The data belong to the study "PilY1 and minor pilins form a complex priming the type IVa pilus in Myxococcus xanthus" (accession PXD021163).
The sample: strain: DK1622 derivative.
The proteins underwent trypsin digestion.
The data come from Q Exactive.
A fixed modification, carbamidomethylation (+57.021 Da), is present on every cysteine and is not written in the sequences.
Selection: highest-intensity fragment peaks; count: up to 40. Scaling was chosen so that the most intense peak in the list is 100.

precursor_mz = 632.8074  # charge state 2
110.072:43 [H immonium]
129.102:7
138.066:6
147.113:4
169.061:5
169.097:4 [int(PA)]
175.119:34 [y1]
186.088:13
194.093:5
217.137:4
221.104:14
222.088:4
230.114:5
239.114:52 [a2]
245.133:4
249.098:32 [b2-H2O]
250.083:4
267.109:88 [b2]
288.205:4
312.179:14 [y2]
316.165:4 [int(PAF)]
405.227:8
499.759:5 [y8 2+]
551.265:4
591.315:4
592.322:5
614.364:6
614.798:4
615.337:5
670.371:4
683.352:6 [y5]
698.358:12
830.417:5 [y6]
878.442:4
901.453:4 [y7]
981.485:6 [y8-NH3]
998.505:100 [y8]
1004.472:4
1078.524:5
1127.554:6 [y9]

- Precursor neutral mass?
  1263.600 Da, which is the difference m/z − 1.00728 multiplied by 2.

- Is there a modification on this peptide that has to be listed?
  No reportable modification.

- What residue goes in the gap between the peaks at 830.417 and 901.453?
  The peaks are 71.036 apart, matching alanine (A) with residue mass 71.037.

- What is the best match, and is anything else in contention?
  HEPAFIEEHR [99%]

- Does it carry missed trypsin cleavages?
  Missed sites: 0.

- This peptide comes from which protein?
  Polyketide synthase (MXAN_4297, Q1D4F1), residues 949 to 958.